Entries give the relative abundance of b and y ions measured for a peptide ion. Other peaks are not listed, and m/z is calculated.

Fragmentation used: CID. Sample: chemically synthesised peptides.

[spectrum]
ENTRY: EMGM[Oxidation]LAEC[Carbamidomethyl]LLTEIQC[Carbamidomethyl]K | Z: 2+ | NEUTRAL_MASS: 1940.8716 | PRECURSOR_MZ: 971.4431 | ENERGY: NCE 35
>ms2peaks
307.143,9% y2
435.202,20% y3
465.147,2% b4
548.286,35% y4
578.231,4% b5
649.268,8% b6
677.329,38% y5
778.376,96% y6
812.891,5% y13(2+)
841.402,17% y14(2+)
891.460,49% y7
906.922,5% y15(2+)
938.342,10% b8
1004.544,24% y8
1051.426,16% b9
1164.510,100% b10
1265.557,12% b11
1293.618,65% y10
1364.655,54% y11
1394.600,14% b12
1477.739,18% y12
1507.684,21% b13
1624.774,1% y13
1635.743,10% b14
1681.796,2% y14
1795.773,4% b15

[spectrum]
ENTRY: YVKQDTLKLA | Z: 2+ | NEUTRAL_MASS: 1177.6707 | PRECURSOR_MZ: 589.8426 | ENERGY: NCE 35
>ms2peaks
203.139,5% y2
263.139,8% b2
331.234,11% y3
391.234,2% b3
444.318,2% y4
458.777,29% y8(2+)
488.777,17% b8(2+)
508.311,4% y9(2+)
519.293,6% b4
545.366,100% y5
634.320,8% b5
660.393,4% y6
735.367,2% b6
788.451,11% y7
848.451,24% b7
916.546,18% y8
976.546,17% b8

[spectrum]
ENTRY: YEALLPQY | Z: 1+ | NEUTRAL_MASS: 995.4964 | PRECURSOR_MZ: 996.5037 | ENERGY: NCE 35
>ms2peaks
293.113,2% b2
364.150,3% b3
407.193,100% y3
477.234,5% b4
520.277,8% y4
590.318,16% b5
633.361,2% y5
687.371,2% b6
704.398,2% y6
815.430,9% b7

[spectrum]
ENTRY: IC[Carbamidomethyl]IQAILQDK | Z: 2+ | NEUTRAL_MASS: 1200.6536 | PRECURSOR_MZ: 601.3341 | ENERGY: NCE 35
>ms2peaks
262.140,8% y2
274.122,42% b2
387.206,15% b3
390.198,13% y3
408.235,2% y7(2+)
464.777,4% y8(2+)
503.282,44% y4
515.265,15% b4
544.792,31% y9(2+)
586.302,26% b5
616.366,19% y5
687.404,38% y6
699.386,29% b6
812.470,15% b7
815.462,53% y7
928.546,100% y8
940.528,13% b8
1055.555,8% b9
1088.577,10% y9

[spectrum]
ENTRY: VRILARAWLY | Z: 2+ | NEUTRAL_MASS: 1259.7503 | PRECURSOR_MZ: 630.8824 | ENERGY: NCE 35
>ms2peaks
182.081,5% y1
256.177,15% b2
295.165,6% y2
355.245,2% b6(2+)
369.261,18% b3
446.756,11% y7(2+)
481.245,2% y3
482.345,20% b4
483.803,22% b8(2+)
503.298,7% y8(2+)
540.345,76% b9(2+)
552.282,6% y4
553.382,2% b5
581.348,15% y9(2+)
708.383,5% y5
709.483,2% b6
779.420,14% y6
780.520,6% b7
892.504,100% y7
966.600,14% b8
1005.588,2% y8
1079.684,19% b9

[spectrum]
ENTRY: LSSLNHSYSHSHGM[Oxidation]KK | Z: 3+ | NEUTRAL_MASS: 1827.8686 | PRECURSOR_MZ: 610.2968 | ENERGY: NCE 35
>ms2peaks
201.123,3% b2
288.155,3% b3
352.181,4% y6(2+)
420.711,4% y7(2+)
464.227,3% y8(2+)
479.265,8% y4
495.238,3% b9(2+)
515.282,30% b5
545.759,4% y9(2+)
563.767,11% b10(2+)
589.275,93% y10(2+)
616.324,3% y5
652.341,4% b6
657.804,20% y11(2+)
675.813,4% b12(2+)
703.356,11% y6
704.324,9% b13(2+)
714.826,36% y12(2+)
739.373,3% b7
771.368,28% y13(2+)
777.841,5% b14(2+)
814.884,100% y14(2+)
840.414,3% y7
841.889,69% b15(2+)
858.400,64% y15(2+)
902.437,7% b8
989.469,1% b9
1126.528,5% b10

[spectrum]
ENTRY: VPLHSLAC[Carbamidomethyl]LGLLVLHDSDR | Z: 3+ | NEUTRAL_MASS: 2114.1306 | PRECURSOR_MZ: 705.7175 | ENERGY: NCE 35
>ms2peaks
290.146,3% y2
310.213,4% b3
315.136,16% y5(2+)
324.197,4% b6(2+)
359.716,1% b7(2+)
371.678,9% y6(2+)
377.178,16% y3
421.212,10% y7(2+)
439.731,3% b8(2+)
447.271,16% b4
477.754,15% y8(2+)
492.205,30% y4
496.273,3% b9(2+)
524.784,18% b10(2+)
534.303,18% b5
562.807,15% y10(2+)
581.326,36% b11(2+)
619.349,10% y11(2+)
629.264,100% y5
637.868,39% b12(2+)
647.388,13% b6
687.402,84% b13(2+)
699.364,37% y12(2+)
718.425,7% b7
734.882,19% y13(2+)
742.348,67% y6
743.944,25% b14(2+)
791.424,28% y14(2+)
812.474,25% b15(2+)
834.941,78% y15(2+)
841.416,48% y7
869.987,12% b16(2+)
878.455,6% b8
903.470,81% y16(2+)
913.503,3% b17(2+)
954.500,30% y8
960.012,45% y17(2+)
971.017,60% b18(2+)
991.539,4% b9
1008.538,12% y18(2+)
1048.561,12% b10
1067.584,4% y9
1124.606,7% y10
1161.645,16% b11
1237.690,3% y11
1274.729,9% b12
1373.797,7% b13

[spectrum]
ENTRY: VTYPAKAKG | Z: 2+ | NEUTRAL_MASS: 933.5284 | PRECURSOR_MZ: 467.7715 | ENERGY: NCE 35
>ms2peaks
201.123,23% b2
202.137,1% y4(2+)
237.655,2% y5(2+)
275.171,3% y3
286.182,7% y6(2+)
330.689,11% b6(2+)
364.187,2% b3
367.713,95% y7(2+)
403.266,3% y4
418.237,14% y8(2+)
430.255,8% b8(2+)
461.239,18% b4
474.303,2% y5
571.356,100% y6
660.372,3% b6
734.420,52% y7
835.467,4% y8